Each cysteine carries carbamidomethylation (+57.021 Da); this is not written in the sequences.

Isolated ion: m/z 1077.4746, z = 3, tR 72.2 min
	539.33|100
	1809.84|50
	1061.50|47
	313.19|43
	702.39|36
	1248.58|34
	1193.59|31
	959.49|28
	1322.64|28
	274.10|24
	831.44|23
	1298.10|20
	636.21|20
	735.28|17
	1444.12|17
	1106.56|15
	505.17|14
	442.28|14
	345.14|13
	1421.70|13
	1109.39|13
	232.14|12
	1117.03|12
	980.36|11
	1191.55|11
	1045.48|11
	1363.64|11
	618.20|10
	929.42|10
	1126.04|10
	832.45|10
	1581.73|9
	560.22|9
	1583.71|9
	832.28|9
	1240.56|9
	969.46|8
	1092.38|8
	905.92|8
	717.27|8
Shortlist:
1. TGDACMVNMEPSKPMCVESFQEYPPLGR (0.99)
Mods: only the fixed ones
Calculated monoisotopic mass: 3229.4011 Da
Precursor error: +0.3 ppm
Bonds covered: 21 of 27
Protein match: Elongation factor 1-alpha (EEF1A2, D7FZS6)
Protein positions: 384-411
Protein's organism: Ectocarpus siliculosus
Neutral mass: 3229.402 Da
Order not fixed by the main ion series: T1-D3, P11-S12, P14-M15, P25-L26, G27-R28
Fragment matches:
232.14,y2
274.10,b3
313.19,int(PSK)
345.14,b4
442.28,y4
505.17,b5
539.33,y5
618.20,b6-H2O
636.21,b6
702.39,y6
717.27,b7-H2O
735.28,b7
831.44,y7
959.49,y8
969.46,y16++
980.36,b9
1061.50,y18++
1092.38,b10-NH3
1106.56,y9
1109.39,b10
1117.03,y19-H2O++
1126.04,y19++
1191.55,y20++
1193.59,y10
1248.58,y21++
1298.10,y22++
1322.64,y11
1363.64,y23++
1421.70,y12
1581.73,y13
1809.84,y15

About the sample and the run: Organism: Ectocarpus siliculosus. The sample: strain: Ec32; material: histones from isolated nuclei; extract: acid-extracted histones, SDS-PAGE gel band, protease digest. Protease for the digest: trypsin. The measurements used Q Exactive HF-X as the mass spectrometer and HCD for fragmentation.